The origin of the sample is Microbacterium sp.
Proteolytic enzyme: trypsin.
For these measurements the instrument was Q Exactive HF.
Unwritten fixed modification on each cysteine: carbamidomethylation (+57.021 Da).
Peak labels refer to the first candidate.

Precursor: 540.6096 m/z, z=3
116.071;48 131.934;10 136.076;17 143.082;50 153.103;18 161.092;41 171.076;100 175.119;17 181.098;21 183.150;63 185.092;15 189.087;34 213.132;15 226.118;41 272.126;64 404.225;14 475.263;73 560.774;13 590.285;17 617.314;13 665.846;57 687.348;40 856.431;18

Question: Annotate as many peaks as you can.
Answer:
136.076 → imm. Y
161.092 → a2
171.076 → b2-H2O
175.119 → y1
189.087 → b2
272.126 → b3-H2O
404.225 → y4
475.263 → y5
560.774 → y10^2
590.285 → y6
617.314 → y11^2
665.846 → y12^2
687.348 → y7

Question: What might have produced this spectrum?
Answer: STTPINRYPDATAGR (confidence 99%)